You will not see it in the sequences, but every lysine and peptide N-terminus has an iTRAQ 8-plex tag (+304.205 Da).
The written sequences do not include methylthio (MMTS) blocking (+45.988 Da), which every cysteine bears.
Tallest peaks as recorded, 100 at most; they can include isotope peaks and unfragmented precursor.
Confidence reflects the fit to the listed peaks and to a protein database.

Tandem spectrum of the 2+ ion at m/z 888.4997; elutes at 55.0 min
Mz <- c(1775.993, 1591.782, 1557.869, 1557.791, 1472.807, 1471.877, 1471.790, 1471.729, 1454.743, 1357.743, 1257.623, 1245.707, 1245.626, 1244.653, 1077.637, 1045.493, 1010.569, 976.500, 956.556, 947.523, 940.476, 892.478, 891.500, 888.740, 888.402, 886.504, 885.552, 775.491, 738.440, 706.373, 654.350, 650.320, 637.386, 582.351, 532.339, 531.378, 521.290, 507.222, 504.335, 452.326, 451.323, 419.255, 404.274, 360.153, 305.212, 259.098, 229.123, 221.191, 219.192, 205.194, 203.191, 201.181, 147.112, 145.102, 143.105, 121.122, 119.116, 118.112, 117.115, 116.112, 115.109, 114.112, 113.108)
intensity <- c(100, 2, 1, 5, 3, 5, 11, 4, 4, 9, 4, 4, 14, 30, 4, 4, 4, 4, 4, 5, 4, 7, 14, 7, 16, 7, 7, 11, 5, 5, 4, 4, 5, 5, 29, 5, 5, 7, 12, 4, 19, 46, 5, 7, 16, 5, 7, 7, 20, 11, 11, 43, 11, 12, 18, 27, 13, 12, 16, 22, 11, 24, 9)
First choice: NLPFDFTWK
Confidence in the match: 99%
Other possibilities: none in contention
Modifications: only the fixed ones
Calculated monoisotopic mass: 1774.9868 Da
Bond coverage: 6 of 8
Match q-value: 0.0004
Source protein: Heterogeneous nuclear ribonucleoprotein M (HNRNPM, P52272)
Position in protein: 659-667
Organism: Homo sapiens
Measured neutral mass: 1774.985 Da
Residues whose order the peaks leave open: P3-D5
Annotated peaks:
| m/z | ion |
|---|---|
| 451.323 | y1 |
| 637.386 | y2 |
| 738.440 | y3 |
| 1244.653 | y7 |
| 1357.743 | y8 |
| 419.255 | b1 |
| 532.339 | b2 |
| 891.500 | b5 |
| 504.335 | a2 |
| 1775.993 | prec |
| 360.153 | int PFD |
| 507.222 | int PFDF |
| 305.212 | cleaved tag |
| 113.108 | reporter |
| 114.112 | reporter |
| 115.109 | reporter |
| 116.112 | reporter |
| 117.115 | reporter |
| 118.112 | reporter |
| 119.116 | reporter |
| 121.122 | reporter |
| 452.326 | y1 13C |

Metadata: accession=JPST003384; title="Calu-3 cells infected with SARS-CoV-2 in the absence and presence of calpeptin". Biological source: Homo sapiens. The sample: strain: Calu-3; material: cells. enzyme=trypsin. The instrument used was TripleTOF 5600.